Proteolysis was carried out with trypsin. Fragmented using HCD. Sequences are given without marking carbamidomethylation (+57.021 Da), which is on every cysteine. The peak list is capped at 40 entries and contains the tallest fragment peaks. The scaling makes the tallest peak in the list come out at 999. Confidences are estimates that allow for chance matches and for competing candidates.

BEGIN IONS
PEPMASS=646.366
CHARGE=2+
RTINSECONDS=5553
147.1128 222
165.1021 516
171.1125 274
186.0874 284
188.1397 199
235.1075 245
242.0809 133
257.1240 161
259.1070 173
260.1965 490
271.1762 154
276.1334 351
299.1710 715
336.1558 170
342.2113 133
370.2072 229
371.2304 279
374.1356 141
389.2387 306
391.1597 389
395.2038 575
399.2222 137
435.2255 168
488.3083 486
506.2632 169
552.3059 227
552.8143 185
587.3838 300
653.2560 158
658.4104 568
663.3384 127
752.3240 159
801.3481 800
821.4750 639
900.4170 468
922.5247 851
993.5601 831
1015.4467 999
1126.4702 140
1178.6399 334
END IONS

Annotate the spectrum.
y1 +K = 147.1128, y2 +L = 260.1965, y3 +E = 389.2387, y4 +V = 488.3083, y6 +AV = 658.4104, y7 +Y = 821.4750, y8 +T = 922.5247, y9 +A = 993.5601, y11 +GQ = 1178.6399, b2 +LG = 171.1125, b3 +Q = 299.1710, b4 +A = 370.2072, y3-H2O = 371.2304, y10-H2O^2 = 552.3059, a3 = 271.1762, a4 = 342.2113, int GQ = 186.0874, int YA = 235.1075, int GQA = 257.1240, int ATY = 336.1558, int AVVE = 399.2222, int TYAV = 435.2255

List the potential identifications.
LGQATYAVVELK
Confidence: 0.99
Likely co-fragmented peptide: FQDVGSFDYGR, 2+, precursor 645.79. Ions: b2 = 276.1334, b3 = 391.1597, y3 = 395.2038, y7 = 801.3481, y8 = 900.4170, y9 = 1015.4467